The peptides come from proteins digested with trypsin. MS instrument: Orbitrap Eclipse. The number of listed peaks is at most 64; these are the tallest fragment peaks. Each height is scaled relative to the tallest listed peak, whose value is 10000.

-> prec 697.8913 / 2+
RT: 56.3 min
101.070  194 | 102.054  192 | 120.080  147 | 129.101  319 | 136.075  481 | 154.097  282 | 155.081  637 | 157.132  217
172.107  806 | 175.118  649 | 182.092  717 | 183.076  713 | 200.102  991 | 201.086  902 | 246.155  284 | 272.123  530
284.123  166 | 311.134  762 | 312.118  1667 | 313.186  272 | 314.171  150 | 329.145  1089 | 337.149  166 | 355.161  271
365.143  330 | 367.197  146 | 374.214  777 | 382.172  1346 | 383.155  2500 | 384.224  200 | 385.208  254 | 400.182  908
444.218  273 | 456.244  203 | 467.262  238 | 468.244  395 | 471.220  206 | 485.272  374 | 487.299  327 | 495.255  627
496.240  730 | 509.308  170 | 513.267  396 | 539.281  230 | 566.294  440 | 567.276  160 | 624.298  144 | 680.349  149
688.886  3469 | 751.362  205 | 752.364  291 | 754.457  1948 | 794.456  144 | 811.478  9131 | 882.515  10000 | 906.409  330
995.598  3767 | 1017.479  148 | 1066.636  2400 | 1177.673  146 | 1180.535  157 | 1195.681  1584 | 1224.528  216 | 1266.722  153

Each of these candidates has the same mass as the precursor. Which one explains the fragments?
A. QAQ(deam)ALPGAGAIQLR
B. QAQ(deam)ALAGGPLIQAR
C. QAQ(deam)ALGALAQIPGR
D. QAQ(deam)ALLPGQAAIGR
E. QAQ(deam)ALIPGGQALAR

Option B, QAQ(deam)ALAGGPLIQAR. b and y ions matched: 10 for A, 15 for B, 11 for C, 11 for D and 11 for E.

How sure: firm
Peak annotations: {"y9": 882.515, "y8": 811.478, "y10": 995.598, "precursor-H2O 2+": 688.886, "b4-NH3": 383.155, "y11": 1066.636, "y7": 754.457, "b3-NH3": 312.118, "y12": 1195.681, "b4-H2O": 382.172, "b3": 329.145, "b2": 200.102, "b4": 400.182, "internal AQ(deam)": 201.086, "a2": 172.107, "y3": 374.214, "b3-H2O": 311.134, "b5-NH3": 496.240, "b2-H2O": 182.092, "b2-NH3": 183.076, "y1": 175.118, "internal GP": 155.081, "b5-H2O": 495.255, "internal AQ(deam)A": 272.123, "b6-H2O": 566.294, "b5": 513.267, "a5": 485.272, "y4": 487.299, "y2": 246.155, "internal IQA": 313.186, "internal AQ(deam)AL": 385.208, "a1": 101.070, "b6-NH3": 567.276, "y13": 1266.722, "internal Q(deam)AL": 314.171, "b7-NH3": 624.298, "y8-NH3": 794.456}